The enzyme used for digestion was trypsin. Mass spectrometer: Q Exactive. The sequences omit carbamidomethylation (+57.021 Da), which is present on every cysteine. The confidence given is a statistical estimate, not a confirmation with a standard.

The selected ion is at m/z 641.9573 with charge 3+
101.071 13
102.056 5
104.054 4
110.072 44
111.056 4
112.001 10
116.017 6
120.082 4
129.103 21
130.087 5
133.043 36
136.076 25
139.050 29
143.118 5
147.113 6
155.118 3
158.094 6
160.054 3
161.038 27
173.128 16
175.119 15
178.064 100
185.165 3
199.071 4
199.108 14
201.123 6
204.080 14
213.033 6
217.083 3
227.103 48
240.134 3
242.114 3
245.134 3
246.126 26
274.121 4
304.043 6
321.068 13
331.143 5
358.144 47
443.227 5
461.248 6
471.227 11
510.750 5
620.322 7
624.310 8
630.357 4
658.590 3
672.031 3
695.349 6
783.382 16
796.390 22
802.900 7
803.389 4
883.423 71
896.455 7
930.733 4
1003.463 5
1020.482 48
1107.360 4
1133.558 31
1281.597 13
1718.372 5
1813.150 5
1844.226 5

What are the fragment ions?
175.119 y1, 461.248 y5, 624.310 y6, 695.349 y7, 796.390 y8, 883.423 y9, 1020.482 y10, 510.750 y10++, 1133.558 y11, 321.068 b2, 158.094 y1-NH3, 1003.463 y10-NH3, 133.043 a1, 358.144 internal-PEM, 471.227 internal-PEMI, 102.056 immonium E, 104.054 immonium M, 110.072 immonium H, 136.076 immonium Y

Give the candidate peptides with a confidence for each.
1. CCPEMILHSTAYGAGTR, probability 99%

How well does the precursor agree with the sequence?
The theoretical value, m/z 641.9552, yields a relative error of +3.3 ppm.

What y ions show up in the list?
y1, y5, y6, y7, y8, y9, y10 and y11.